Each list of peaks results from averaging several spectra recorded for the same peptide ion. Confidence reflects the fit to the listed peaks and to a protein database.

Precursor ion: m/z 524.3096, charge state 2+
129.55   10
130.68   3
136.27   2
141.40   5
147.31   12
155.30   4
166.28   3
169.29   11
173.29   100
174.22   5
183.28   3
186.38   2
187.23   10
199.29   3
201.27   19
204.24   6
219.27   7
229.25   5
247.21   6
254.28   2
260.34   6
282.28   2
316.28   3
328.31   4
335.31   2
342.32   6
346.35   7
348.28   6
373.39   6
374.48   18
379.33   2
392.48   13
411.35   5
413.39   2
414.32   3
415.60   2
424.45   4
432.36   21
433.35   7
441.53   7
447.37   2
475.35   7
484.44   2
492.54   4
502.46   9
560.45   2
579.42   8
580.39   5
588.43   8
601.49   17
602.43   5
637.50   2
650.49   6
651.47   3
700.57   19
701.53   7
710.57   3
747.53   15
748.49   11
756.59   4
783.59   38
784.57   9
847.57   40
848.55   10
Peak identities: 147.31 is y(1), 260.34 is y(2), 373.39 is y(3), 502.46 is y(4), 601.49 is y(5), 700.57 is y(6), 847.57 is y(7), 201.27 is b(2), 348.28 is b(3), 447.37 is b(4), 484.44 is y(4)-H2O, 183.28 is b(2)-H2O, 173.29 is a(2), 602.43 is y(5) M+1, 701.53 is y(6) M+1, 848.55 is y(7) M+1
Sequence: TVM[Oxidation]VVELIK
Posterior probability: 99%
Next best: n/a
Modified residues: oxidation on M3; Molecular formula: C47H86N10O14S; Calculated monoisotopic mass: 1046.6046 Da; Order taken from the database: T1-V2

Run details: Derived from Zea mays. Spectra were acquired by HCD fragmentation. Fragment masses are of low resolution, good to about 0.5 m/z.